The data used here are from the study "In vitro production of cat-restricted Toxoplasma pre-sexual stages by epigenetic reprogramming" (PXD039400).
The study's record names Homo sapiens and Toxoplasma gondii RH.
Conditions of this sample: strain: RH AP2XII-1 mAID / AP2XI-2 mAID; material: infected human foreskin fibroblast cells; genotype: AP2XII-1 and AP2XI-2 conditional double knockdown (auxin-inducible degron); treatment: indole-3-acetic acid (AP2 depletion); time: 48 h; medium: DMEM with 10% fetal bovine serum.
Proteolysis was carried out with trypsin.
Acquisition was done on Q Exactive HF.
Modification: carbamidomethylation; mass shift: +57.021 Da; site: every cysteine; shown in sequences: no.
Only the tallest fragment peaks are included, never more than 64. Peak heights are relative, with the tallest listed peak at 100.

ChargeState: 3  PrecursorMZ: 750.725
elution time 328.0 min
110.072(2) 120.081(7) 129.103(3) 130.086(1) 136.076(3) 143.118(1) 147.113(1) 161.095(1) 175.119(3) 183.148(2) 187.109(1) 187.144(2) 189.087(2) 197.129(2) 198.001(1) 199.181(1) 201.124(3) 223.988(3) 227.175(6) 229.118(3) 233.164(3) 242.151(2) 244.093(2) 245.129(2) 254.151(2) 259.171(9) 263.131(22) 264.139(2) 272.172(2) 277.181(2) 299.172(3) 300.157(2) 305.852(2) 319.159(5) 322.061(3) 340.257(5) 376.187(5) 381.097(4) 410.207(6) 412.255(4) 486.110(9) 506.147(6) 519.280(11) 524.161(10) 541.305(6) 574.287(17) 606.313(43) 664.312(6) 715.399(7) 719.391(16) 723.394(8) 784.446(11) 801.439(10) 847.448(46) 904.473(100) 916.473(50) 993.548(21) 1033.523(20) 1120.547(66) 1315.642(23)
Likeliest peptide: LGLQELFDLTSEGGALSSLGDK
How sure: high
Could also be: none found
Mods: none; Matched intensity: 66%; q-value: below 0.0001; From protein: Putative collagen alpha-1(III) chain, related protein (BN1205_097300, A0A125YIJ7); Location: 373-394; Species: Toxoplasma gondii; Measured neutral mass: 2249.153 Da; Residues whose order the peaks leave open: L1-Q4, L6-F7, L9-T10, G14-A15, S18-L19, G20-D21
Annotated peaks:
147.113  y1+
319.159  y3+
519.280  y5+
606.313  y6+
719.391  y7+
847.448  y9+
904.473  y10+
1033.523  y11+
1120.547  y12+
412.255  b4+
541.305  b5+
801.439  b7+
916.473  b8+
129.103  y1-H2O+
130.086  y1-NH3+
143.118  a2+
189.087  TS internal
201.124  LS internal
229.118  DL internal
242.151  LQ internal
244.093  EGG internal
299.172  GLQ internal
376.187  LFD internal
120.081  Imm-F